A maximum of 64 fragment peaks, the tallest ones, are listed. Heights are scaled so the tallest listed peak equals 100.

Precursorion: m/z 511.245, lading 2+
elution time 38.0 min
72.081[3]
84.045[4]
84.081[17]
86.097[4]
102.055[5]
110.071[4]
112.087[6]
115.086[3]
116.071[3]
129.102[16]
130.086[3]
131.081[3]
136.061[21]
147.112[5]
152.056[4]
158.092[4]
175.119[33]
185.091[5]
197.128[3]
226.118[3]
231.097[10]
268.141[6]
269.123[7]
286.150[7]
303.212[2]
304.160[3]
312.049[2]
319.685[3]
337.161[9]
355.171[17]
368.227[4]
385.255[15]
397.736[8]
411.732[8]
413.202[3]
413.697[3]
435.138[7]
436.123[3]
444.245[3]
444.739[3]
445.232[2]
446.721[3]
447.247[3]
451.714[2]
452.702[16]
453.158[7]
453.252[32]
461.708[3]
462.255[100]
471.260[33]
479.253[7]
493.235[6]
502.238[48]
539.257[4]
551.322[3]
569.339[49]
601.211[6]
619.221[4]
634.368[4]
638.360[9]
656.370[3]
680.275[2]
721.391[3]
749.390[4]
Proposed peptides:
* ERS[+79.9663]PSPLR: 0.99
PTMs: phosphorylation on S3; Formula: C39H69N14O16P; Explained intensity: 57%; Backbone bonds with an ion: 5 of 7; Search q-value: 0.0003; Protein's organism: Macaca mulatta; Neutral mass: 1020.475 Da; Residues the ladder does not order: P4-S5, P6-L7
Labelled peaks:
imm E-H2O	84.045
imm L/I	86.097
a1	102.055
imm R-NH3	112.087
y1-NH3	158.092
y1	175.119
internal-PS	185.091
b2-H2O	268.141
b2-NH3	269.123
b2	286.150
y6-H3PO4++	319.685
b3-H3PO4	355.171
y3-NH3	368.227
y3	385.255
y7-H3PO4++	397.736
b3-H2O	435.138
b3-NH3	436.123
y7++	446.721
prec-H3PO4++	462.255
prec-H2O++	502.238
b5-H3PO4	539.257
y5	569.339
b5-H2O	619.221
y6-H3PO4	638.360
b7-H3PO4	749.390

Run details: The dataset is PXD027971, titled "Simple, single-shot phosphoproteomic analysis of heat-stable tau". Species in the dataset: Macaca mulatta and Rattus norvegicus. The sample: material: dorsolateral prefrontal cortex; time: 25.3 years of age; age group: aged; extract: heat-stable fraction, TiO2 phosphopeptide enrichment. enzyme=trypsin. The measurements were made on Q Exactive.